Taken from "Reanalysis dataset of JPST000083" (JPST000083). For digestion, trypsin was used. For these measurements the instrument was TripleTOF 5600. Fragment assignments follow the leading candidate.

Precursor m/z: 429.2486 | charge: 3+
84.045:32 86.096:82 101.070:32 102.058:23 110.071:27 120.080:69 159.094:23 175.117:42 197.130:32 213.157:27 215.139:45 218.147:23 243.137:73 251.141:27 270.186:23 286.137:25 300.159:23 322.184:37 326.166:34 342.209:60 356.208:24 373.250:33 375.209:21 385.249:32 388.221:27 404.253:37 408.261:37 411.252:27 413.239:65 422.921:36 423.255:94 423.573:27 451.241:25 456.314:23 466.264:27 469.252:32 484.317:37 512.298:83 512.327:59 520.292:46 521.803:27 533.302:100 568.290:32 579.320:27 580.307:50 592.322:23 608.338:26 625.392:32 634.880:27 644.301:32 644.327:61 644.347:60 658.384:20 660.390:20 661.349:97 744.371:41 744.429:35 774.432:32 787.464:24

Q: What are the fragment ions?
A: 218.147 is y2, 404.253 is y4, 533.302 is y5, 661.349 is y6, 774.432 is y7, 243.137 is b2, 342.209 is b3, 413.239 is b4, 512.298 is b5, 625.392 is b6, 644.327 is y6-17, 215.139 is a2, 423.255 is precursor-18^3, 423.573 is precursor-17^3, 84.045 is Imm-E-18, 86.096 is Imm-L/I, 101.070 is Imm-Q

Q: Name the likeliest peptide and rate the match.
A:
- LEVAVLQESVAK [almost certain]

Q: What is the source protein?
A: Proline dehydrogenase 1, mitochondrial (PRODH, O43272), residues 277 to 288.